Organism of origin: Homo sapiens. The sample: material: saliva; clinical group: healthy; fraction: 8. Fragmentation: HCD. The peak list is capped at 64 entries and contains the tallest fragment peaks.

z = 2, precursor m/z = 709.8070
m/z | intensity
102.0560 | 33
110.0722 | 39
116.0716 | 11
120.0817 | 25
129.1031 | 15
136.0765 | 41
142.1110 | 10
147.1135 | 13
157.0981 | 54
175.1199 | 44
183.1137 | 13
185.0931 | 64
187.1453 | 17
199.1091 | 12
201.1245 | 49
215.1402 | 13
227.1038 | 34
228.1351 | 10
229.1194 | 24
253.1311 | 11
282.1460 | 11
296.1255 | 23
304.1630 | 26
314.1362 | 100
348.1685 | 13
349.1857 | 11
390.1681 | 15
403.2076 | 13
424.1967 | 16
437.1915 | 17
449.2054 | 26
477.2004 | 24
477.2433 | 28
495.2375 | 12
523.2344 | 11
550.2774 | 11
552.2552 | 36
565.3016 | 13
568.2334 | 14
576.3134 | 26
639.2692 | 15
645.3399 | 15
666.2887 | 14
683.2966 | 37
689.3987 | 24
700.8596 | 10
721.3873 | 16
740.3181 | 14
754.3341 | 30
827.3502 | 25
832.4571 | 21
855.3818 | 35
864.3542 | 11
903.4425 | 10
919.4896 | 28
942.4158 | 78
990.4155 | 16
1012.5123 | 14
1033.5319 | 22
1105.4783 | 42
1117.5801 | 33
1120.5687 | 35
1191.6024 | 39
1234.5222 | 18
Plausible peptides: {"SPEYSTAMGAGGGHP": "almost certain"}
Modified residues: none
Chemical formula: C59H87N17O22S
Calculated monoisotopic mass: 1417.5932 Da
Precursor mass error: +4.4 ppm
Backbone bonds with an ion: 12 of 14
Taxon: Homo sapiens
Peaks accounted for: 314.1362 (b3), 942.4158 (y11), 185.0931 (b2), 157.0981 (a2), 1105.4783 (y12), 136.0765 (Imm-Y), 110.0722 (Imm-H), 683.2966 (y8), 552.2552 (y7), 855.3818 (y10), 227.1038 (int(PE)), 102.0560 (Imm-E), 754.3341 (y9), 449.2054 (a4), 477.2004 (b4), 296.1255 (b3-H2O), 1234.5222 (y13), 424.1967 (y5), 390.1681 (int(PEY)), 666.2887 (y14++), 495.2375 (y6), 199.1091 (int(PE-CO)), 253.1311 (y2), 116.0716 (y1)